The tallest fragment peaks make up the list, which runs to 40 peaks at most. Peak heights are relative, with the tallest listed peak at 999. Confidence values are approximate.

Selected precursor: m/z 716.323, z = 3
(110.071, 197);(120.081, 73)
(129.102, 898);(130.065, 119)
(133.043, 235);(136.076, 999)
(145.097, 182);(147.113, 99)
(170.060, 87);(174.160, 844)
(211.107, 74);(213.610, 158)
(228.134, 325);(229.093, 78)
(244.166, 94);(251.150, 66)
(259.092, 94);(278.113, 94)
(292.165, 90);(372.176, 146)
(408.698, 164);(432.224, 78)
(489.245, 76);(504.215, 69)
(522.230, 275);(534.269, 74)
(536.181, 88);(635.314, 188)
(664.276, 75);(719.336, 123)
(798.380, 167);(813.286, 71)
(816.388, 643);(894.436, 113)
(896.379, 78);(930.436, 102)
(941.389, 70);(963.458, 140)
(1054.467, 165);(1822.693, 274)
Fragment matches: {"Imm-Y": 136.076, "y7": 816.388, "b2": 228.134, "int. PTEGH": 522.230, "Imm-C(cam)": 133.043, "Imm-H": 110.071, "int. PTEGHL": 635.314, "y7-18": 798.380, "b8": 1054.467, "y7(2+)": 408.698, "y6": 719.336, "b7": 894.436, "y8": 930.436, "int. NY": 278.113, "int. YK": 292.165, "int. PDYC(cam)": 536.181, "y3": 432.224, "y4": 489.245, "b2-17": 211.107, "int. PDYC(cam)YN": 813.286, "int. HL": 251.150}
Best match: INYKPDYC(cam)YNPTEGHLY
Confidence in the match: firm, 99%
Runners-up: n/a
Molecular formula: C98H135N23O30S
Theoretical neutral mass: 2145.9466 Da
Explained intensity: 54%
Backbone bonds with an ion: 8 of 16
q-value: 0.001
Order not shown by the fragments: I1-N2, Y3-Y7, T12-E13, H15-Y17

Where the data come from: The origin of the sample is Xenopus laevis. Experimental condition: material: calvaria bone (frontoparietal); time: stage NF60 (metamorphic tadpole). Peptides were produced with trypsin as the protease. The mass spectrometer used for acquisition was Q Exactive HF-X. The peak lists were processed by MaxQuant, which moves fragments of known charge to their 1+ m/z.